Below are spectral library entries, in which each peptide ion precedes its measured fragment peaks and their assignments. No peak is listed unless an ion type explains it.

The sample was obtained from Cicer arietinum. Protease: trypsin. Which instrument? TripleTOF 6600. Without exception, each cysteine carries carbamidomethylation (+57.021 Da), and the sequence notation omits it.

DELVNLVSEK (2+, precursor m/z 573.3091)
(130.087,10) <y1-NH3>
(147.113,15) <y1>
(217.083,48) <a2>
(245.076,75) <b2>
(327.204,13) <int. LVN>
(358.159,25) <b3>
(363.190,25) <y3>
(462.259,10) <y4>
(575.342,13) <y5>
(672.346,13) <y6-NH3>
(684.356,8) <b6>
(689.383,100) <y6>
(771.426,10) <y7-NH3>
(788.450,75) <y7>
(884.513,5) <y8-NH3>
(901.532,63) <y8>
How sure: very likely

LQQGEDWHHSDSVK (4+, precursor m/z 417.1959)
(110.073,52) <immonium H>
(129.102,65) <y1-H2O>
(130.088,26) <y1-NH3>
(159.089,100) <immonium W>
(225.122,39) <b2-NH3>
(242.155,26) <b2>
(405.202,65) <y7²⁺>
(432.857,39) <y11³⁺>
(475.538,26) <y12³⁺>
(498.236,39) <y8²⁺>
(518.232,26) <y13³⁺>
(535.268,52) <y5>
(555.758,39) <y9²⁺>
(556.271,26) <b5>
(648.782,52) <y11²⁺>
(672.334,55) <y6>
(1406.607,43) <y12-H2O>
(1535.661,52) <y13-NH3>
How sure: near certain